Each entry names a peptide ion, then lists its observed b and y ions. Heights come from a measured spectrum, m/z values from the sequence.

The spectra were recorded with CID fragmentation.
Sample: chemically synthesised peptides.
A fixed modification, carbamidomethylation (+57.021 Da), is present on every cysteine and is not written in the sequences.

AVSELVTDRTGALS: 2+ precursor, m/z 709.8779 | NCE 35
657.357=1.00 b13^2
600.815=0.45 b12^2
1200.622=0.29 b12
700.388=0.24 b7
820.416=0.20 y8
599.340=0.12 b6
971.516=0.12 b9
919.484=0.11 y9
1072.563=0.11 b10
719.368=0.09 y7
624.825=0.07 y12^2
1129.585=0.07 b11
500.271=0.06 b5
604.341=0.05 y6
448.240=0.04 y5
581.309=0.04 y11^2
815.415=0.04 b8
1032.568=0.04 y10
219.134=0.03 y2
347.193=0.02 y4
565.296=0.02 b11^2
1248.643=0.02 y12

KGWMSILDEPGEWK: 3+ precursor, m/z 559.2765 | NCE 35
530.760=1.00 b9^2
616.309=0.80 y5
703.360=0.59 b6
308.658=0.55 y5^2
860.378=0.46 y7
487.235=0.34 y8^2
408.725=0.31 b7^2
672.319=0.24 b12^2
816.444=0.21 b7
333.192=0.20 y2
1060.513=0.20 b9
466.239=0.19 b8^2
745.352=0.19 y6
430.693=0.17 y7^2
765.358=0.11 b13^2
503.243=0.10 b4
519.256=0.10 y4
931.471=0.10 b8
590.276=0.07 b5
973.463=0.07 y8
373.179=0.06 y6^2
543.777=0.06 y9^2
607.797=0.06 b11^2
587.293=0.05 y10^2
352.183=0.04 b6^2
579.287=0.04 b10^2
295.641=0.02 b5^2
372.203=0.02 b3
462.235=0.02 y3
652.813=0.02 y11^2
774.364=0.02 y13^2
260.132=0.01 y4^2

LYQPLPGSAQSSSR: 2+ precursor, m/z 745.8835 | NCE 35
1086.554=1.00 y11
876.417=0.54 y9
607.810=0.29 y12^2
615.350=0.24 b5
405.213=0.19 b3
438.712=0.08 y9^2
543.781=0.08 y11^2
277.155=0.05 b2
635.311=0.03 y6
689.341=0.03 y13^2
989.501=0.03 y10
436.215=0.02 y4
502.266=0.02 b4
564.274=0.02 y5
712.403=0.02 b6
722.343=0.02 y7
779.364=0.02 y8
1214.612=0.02 y12
856.456=0.01 b8
927.493=0.01 b9
1055.552=0.01 b10
1229.616=0.01 b12

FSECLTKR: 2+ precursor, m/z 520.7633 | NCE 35
447.229=1.00 y7^2
677.376=0.74 y5
404.262=0.69 y3
806.419=0.55 y6
893.451=0.21 y7
175.119=0.18 y1
303.214=0.13 y2
339.192=0.13 y5^2
235.108=0.11 b2
866.408=0.05 b7
738.313=0.04 b6
364.150=0.03 b3
517.346=0.03 y4
637.265=0.03 b5
433.707=0.02 b7^2

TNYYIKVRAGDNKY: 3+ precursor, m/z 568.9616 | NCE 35
745.394=1.00 y12^2
762.402=0.60 b13^2
641.333=0.41 b11^2
663.862=0.26 y11^2
655.309=0.21 b5
424.219=0.20 y3
216.098=0.12 b2
525.788=0.11 y9^2
698.354=0.10 b12^2
379.161=0.08 b3
582.330=0.08 y10^2
461.741=0.06 y8^2
519.790=0.05 b8^2
182.081=0.04 y1
542.225=0.04 b4
555.309=0.04 b9^2
667.305=0.04 y6
802.415=0.04 y13^2
412.206=0.03 y7^2
539.246=0.02 y4
823.406=0.02 y7
922.474=0.02 y8
310.176=0.01 y2
334.156=0.01 y6^2
596.267=0.01 y5
882.472=0.01 b7

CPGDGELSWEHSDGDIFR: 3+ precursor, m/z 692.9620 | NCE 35
910.398=1.00 y16^2
824.374=0.78 y14^2
674.799=0.66 y11^2
731.341=0.48 y12^2
809.379=0.41 y7
473.723=0.35 y8^2
881.887=0.32 y15^2
435.271=0.31 y3
722.347=0.28 y6
607.320=0.23 y5
821.807=0.21 b15^2
946.438=0.21 y8
958.924=0.18 y17^2
631.283=0.16 y10^2
795.863=0.14 y13^2
430.139=0.11 b4
538.244=0.11 y9^2
816.319=0.11 b8
634.754=0.09 b11^2
735.783=0.09 b13^2
678.270=0.08 b12^2
616.203=0.07 b6
315.112=0.06 b3
1075.480=0.06 y9
1131.441=0.06 b10
258.091=0.05 b2
322.187=0.03 y2
550.298=0.03 y4
729.287=0.03 b7
1002.399=0.03 b9
764.294=0.02 b14^2
878.349=0.02 b16^2
951.884=0.02 b17^2
1261.560=0.02 y10
487.161=0.01 b5
1348.592=0.01 y11

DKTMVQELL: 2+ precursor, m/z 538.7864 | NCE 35
473.239=1.00 b8^2
575.286=0.55 b5
502.287=0.52 y4
945.471=0.52 b8
832.387=0.33 b7
703.344=0.32 b6
833.444=0.29 y7
374.229=0.14 y3
476.217=0.14 b4
601.356=0.14 y5
245.186=0.09 y2
244.129=0.08 b2
416.697=0.08 b7^2
481.273=0.08 y8^2
288.147=0.05 b5^2
345.177=0.03 b3
732.396=0.03 y6

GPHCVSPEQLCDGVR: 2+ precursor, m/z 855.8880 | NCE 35
778.851=1.00 y13^2
1160.536=0.28 y10
1073.504=0.21 y9
1259.605=0.12 y11
551.240=0.09 b5
847.409=0.08 y7
1419.635=0.08 y12
1380.567=0.07 b12
331.209=0.06 y3
638.271=0.06 b6
827.377=0.06 y14^2
274.187=0.03 y2
606.266=0.03 y5
292.140=0.02 b3
452.171=0.02 b4
710.321=0.02 y12^2
719.350=0.02 y6
992.425=0.02 b9
1105.510=0.02 b10
446.236=0.01 y4

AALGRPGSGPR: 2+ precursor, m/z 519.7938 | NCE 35
570.299=1.00 y6
469.288=0.37 b5
767.416=0.23 b9
448.757=0.08 y9^2
864.469=0.07 b10
566.341=0.06 b6
710.394=0.06 b8
285.653=0.05 y6^2
623.362=0.05 b7
329.193=0.04 y3
355.701=0.04 b8^2
392.215=0.04 y8^2
175.119=0.03 y1
256.166=0.03 b3
313.187=0.03 b4
416.225=0.03 y4
473.247=0.03 y5
484.275=0.03 y10^2
272.172=0.02 y2
312.185=0.02 b7^2
363.704=0.02 y7^2
432.738=0.02 b10^2
783.422=0.01 y8

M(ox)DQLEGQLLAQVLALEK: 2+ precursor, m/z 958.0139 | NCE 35
871.525=1.00 y8
1282.773=0.77 y12
984.609=0.68 y9
1097.693=0.61 y10
460.277=0.55 y4
800.488=0.53 y7
1411.816=0.43 y13
1044.503=0.42 b9
573.361=0.39 y5
672.429=0.37 y6
931.419=0.37 b8
1455.751=0.37 b13
1342.667=0.29 b12
633.255=0.28 b5
1526.788=0.28 b14
389.239=0.24 y3
1243.599=0.24 b11
504.212=0.23 b4
1115.540=0.23 b10
818.335=0.22 b7
391.128=0.18 b3
1225.751=0.14 y11
1524.900=0.14 y14
1639.872=0.14 b15
826.983=0.10 y15^2
1768.915=0.07 b16
690.276=0.05 b6
276.155=0.02 y2
884.496=0.01 y16^2
1652.958=0.01 y15

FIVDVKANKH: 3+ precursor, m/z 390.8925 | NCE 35
455.759=1.00 y8^2
348.711=0.35 y6^2
261.160=0.22 b2
475.255=0.12 b4
156.077=0.11 y1
512.301=0.07 y9^2
406.225=0.06 y7^2
508.300=0.05 b9^2
360.228=0.02 b3
469.252=0.02 y4

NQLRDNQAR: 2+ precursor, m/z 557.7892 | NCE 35
488.258=1.00 y4
627.321=0.85 b5
940.460=0.25 b8
603.284=0.24 y5
512.294=0.16 b4
243.109=0.14 b2
869.422=0.10 b7
175.119=0.09 y1
436.738=0.09 y7^2
741.364=0.08 b6
374.215=0.07 y3
356.193=0.06 b3
500.768=0.06 y8^2
435.215=0.04 b7^2
470.733=0.04 b8^2
246.156=0.03 y2
314.164=0.03 b5^2
380.196=0.03 y6^2
371.186=0.02 b6^2
872.470=0.02 y7
759.386=0.01 y6

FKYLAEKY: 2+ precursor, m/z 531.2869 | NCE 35
786.403=1.00 y6
623.355=0.34 b5
276.171=0.31 b2
510.256=0.26 y4
752.398=0.23 b6
439.234=0.22 b3
880.493=0.18 b7
440.750=0.15 b7^2
457.753=0.14 y7^2
310.176=0.13 y2
552.318=0.13 b4
182.081=0.10 y1
276.663=0.04 b4^2
914.498=0.02 y7